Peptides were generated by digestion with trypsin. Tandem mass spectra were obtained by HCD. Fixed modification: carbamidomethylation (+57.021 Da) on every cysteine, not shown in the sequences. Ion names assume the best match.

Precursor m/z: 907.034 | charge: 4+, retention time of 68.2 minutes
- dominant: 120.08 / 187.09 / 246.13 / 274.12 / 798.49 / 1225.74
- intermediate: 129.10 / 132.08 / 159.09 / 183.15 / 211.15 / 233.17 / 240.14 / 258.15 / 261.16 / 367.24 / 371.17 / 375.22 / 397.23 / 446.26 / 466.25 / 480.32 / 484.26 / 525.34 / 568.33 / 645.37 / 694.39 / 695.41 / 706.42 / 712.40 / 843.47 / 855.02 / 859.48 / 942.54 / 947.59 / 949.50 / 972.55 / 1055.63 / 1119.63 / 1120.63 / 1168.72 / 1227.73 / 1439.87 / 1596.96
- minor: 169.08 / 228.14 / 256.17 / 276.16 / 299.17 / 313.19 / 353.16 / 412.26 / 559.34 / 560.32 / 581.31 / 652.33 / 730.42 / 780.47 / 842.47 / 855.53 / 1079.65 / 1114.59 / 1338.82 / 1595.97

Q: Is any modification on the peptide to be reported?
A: Modifications to report: none.

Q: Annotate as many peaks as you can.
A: 276.16 y2, 375.22 y3, 446.26 y4, 559.34 y5, 706.42 y6, 843.47 y7, 942.54 y8, 1055.63 y9, 1168.72 y10, 1225.74 y11, 1338.82 y12, 1439.87 y13, 1595.97 y15, 798.49 y15^2, 855.02 y16^2, 274.12 b2, 371.17 b3, 484.26 b4, 129.10 y1-H2O, 258.15 y2-H2O, 353.16 b3-H2O, 466.25 b4-H2O, 652.33 b5-H2O, 1114.59 b9-H2O, 246.13 a2, 183.15 internal PL-CO, 211.15 internal PL, 228.14 internal GVA, 233.17 internal IF-CO, 256.17 internal AAI, 261.16 internal IF, 299.17 internal GVAA, 397.23 internal WPL, 712.40 internal PLWTTI, 120.08 imm F, 159.09 imm W

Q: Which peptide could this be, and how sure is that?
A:
* SWPLWTTIFIFLGVAAILGVTIGLLVHFLAVEK - secure, 99%